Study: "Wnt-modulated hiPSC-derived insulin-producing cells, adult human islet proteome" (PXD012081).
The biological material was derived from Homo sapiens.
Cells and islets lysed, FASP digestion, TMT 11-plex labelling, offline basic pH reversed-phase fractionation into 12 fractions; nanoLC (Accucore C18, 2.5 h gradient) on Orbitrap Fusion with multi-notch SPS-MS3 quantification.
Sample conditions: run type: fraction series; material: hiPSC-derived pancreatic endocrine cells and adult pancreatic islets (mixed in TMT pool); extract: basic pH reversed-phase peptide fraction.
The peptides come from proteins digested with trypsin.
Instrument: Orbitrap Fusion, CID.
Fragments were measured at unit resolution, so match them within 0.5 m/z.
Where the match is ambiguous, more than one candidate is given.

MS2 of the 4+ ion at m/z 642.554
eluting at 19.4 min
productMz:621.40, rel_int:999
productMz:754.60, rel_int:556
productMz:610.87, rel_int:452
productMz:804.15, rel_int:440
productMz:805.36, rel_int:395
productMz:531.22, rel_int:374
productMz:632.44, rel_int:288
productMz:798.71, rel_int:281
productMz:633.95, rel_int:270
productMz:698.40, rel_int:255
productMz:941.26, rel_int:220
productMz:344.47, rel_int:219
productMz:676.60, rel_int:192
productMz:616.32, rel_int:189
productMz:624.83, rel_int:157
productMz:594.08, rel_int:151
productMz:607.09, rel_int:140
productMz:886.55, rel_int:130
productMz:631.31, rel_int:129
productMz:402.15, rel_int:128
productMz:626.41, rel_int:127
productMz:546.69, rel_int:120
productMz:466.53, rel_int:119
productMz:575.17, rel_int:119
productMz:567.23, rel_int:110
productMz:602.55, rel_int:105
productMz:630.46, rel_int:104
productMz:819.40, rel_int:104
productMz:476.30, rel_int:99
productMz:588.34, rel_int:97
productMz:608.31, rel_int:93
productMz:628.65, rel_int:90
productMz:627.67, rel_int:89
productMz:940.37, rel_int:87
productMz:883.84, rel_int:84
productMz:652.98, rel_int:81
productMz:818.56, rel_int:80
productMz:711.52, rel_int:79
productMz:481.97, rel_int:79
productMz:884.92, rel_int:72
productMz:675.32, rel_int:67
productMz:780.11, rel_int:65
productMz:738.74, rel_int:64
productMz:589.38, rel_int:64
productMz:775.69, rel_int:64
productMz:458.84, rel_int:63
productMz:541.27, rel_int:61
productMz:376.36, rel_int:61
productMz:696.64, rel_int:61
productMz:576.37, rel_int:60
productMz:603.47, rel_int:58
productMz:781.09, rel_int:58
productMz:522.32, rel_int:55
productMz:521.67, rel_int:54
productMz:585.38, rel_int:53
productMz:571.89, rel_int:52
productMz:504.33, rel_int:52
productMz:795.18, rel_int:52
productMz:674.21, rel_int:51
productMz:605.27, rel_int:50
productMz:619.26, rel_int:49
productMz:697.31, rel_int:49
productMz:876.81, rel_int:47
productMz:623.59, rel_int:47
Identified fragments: [(754.60, "b9++"), (531.22, "y8++"), (632.44, "b7++"), (798.71, "b16+++"), (941.26, "b12++"), (344.47, "y5++"), (466.53, "y7++"), (476.30, "b2"), (588.34, "y9++"), (883.84, "b11++"), (652.98, "y10++"), (738.74, "y12++")]
Top candidate: (tmt)-MDK(tmt)EEGDEDEEDEVQRR - confident
PTMs: a TMT 6/10/11-plex tag on the N-terminus and a TMT 6/10/11-plex tag on K3
Elemental formula: C97[13C]8H169N27[15N]2O43S
Calculated monoisotopic mass: 2566.1859 Da
From protein: N-acetyl-beta-glucosaminyl-glycoprotein 4-beta-N-acetylgalactosaminyltransferase 1 (B4GALNT4, Q76KP1)
Position in protein: 408-424
Precursor neutral mass: 2566.187 Da
Order not fixed by the main ion series: M1-D2, K3-E5, G6-D7, E13-R16